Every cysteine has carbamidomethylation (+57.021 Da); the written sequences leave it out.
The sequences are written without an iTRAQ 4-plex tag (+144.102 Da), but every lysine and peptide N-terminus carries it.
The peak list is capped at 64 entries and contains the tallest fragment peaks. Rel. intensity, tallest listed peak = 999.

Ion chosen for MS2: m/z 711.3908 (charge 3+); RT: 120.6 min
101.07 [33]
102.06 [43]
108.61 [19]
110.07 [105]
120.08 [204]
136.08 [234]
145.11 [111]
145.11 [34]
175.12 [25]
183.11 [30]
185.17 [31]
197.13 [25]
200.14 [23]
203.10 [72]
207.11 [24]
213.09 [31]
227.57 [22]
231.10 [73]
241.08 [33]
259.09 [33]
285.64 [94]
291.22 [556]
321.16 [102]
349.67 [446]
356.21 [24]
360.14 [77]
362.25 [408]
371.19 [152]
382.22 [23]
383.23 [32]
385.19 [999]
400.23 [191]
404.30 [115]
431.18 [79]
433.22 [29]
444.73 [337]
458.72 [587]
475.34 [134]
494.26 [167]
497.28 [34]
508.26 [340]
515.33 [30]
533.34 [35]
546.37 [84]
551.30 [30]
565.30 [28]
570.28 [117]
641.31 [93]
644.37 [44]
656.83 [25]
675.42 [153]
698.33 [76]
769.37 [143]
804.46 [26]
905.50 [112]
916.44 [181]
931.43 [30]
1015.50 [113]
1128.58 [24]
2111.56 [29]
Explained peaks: y1 +K 291.22, y2 +A 362.25, y3 +I 475.34, y4 +A 546.37, y5 +E 675.42, y6 +E 804.46, y7 +T 905.50, b3 +NSS 433.22, b4 +H 570.28, b4^2 285.64, b5 +A 641.31, b5^2 321.16, b6 +G 698.33, b6^2 349.67, b7 +A 769.37, b7^2 385.19, b8 +F 916.44, b8^2 458.72, b9 +V 1015.50, b9^2 508.26, int. TE-CO 203.10, int. TE-H2O 213.09, int. TE 231.10, int. EE-H2O 241.08, int. EE 259.09, int. TEE 360.14, int. TEEA 431.18, immonium E 102.06, immonium H 110.07, immonium F 120.08, whole tag 145.11
Possible peptides: {"NSSHAGAFVIVTEEAIAK": 0.99}
Formula: C89[13C]6H154N24[15N]2O29
Matched intensity: 75%
Bond coverage: 14 of 17
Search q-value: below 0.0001
Source protein: Alanine--tRNA ligase, cytoplasmic (Aars1, Q8BGQ7)
Organism: Mus musculus
Precursor neutral mass: 2131.151 Da
Order taken from the database: N1-S3, I10-V11

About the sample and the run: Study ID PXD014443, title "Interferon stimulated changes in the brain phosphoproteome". Biological source: Mus musculus. Experimental condition: material: primary astrocytes; extract: singly phosphorylated peptides; fraction: 2. Digestion: trypsin. The experiment used Q Exactive as its mass spectrometer.